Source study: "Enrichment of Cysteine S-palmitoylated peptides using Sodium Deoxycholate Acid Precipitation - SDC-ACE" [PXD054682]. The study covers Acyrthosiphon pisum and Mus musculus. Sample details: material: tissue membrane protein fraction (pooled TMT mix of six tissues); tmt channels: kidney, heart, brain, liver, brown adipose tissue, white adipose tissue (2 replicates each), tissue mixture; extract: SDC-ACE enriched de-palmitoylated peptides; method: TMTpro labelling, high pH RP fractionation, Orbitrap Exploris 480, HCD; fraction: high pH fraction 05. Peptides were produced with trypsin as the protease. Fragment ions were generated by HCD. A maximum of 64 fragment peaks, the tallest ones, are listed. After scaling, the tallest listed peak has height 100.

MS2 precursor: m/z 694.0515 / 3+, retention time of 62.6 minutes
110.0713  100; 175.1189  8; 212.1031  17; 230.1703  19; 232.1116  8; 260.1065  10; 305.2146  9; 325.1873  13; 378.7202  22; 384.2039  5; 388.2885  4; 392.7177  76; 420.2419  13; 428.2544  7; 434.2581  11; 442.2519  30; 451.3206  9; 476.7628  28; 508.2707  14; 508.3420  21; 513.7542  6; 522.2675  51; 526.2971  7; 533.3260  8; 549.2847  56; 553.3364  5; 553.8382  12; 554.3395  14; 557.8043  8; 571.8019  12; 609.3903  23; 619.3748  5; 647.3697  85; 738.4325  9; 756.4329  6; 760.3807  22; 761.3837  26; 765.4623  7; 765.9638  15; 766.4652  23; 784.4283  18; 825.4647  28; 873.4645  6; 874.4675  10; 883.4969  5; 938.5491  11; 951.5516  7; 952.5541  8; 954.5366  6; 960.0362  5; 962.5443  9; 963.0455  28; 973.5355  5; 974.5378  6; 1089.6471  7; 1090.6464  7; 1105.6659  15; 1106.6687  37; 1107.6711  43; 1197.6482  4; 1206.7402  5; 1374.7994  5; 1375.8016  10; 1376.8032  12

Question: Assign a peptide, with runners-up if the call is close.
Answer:
* (tmtpro)-DLNHVC(cam)VISETGK(tmtpro) (prob. 0.99)

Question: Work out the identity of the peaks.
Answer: H immonium 110.07; b3+ 647.37; b4++ 392.72; b6++ 522.27; b5++ 442.25; y5+ 825.46; y3+ 609.39; y2+ 508.34; b4+ 784.43; b1+ 420.24; b7++ 571.80; y6+ 938.55; int. VC(cam) 260.11; y4+ 738.43; cleaved tag 305.21; y1+ 451.32; int. VC(cam)-CO 232.11; b2+ 533.33; a4+ 756.43; b6-NH3++ 513.75; a3+ 619.37; b5+ 883.50; b4-NH3++ 384.20; y8+ 1197.65